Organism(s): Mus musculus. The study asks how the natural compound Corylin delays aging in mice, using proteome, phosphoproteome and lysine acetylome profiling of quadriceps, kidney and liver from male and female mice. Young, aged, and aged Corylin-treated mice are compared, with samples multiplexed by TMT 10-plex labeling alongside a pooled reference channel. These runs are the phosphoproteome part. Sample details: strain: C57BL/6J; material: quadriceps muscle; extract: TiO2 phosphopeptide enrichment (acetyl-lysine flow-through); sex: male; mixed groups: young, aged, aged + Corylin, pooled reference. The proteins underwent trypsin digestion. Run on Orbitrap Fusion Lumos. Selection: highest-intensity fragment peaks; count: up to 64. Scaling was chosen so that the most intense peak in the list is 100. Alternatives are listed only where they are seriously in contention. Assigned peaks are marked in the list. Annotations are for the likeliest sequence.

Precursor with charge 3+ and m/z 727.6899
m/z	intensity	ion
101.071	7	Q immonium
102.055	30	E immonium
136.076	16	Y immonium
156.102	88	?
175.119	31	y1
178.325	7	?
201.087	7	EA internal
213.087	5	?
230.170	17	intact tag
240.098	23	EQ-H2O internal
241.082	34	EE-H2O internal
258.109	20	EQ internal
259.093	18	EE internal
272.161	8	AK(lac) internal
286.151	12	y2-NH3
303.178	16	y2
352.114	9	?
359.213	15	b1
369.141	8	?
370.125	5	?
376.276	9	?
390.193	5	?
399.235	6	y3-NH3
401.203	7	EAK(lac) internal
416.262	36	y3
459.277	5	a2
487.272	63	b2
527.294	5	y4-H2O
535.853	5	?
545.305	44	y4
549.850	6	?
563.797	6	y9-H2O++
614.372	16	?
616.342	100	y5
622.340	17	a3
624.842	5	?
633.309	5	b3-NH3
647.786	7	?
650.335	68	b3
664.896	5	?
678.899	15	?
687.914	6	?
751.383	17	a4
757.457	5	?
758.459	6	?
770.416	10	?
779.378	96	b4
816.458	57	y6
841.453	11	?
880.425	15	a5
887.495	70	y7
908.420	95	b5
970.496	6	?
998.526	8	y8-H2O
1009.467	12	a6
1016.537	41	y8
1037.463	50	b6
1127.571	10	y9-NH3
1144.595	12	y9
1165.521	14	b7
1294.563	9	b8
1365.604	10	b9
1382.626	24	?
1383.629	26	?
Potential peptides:
#1 (tmt)-EQYEEEQEAK(lac)AELQR, moderate, 75%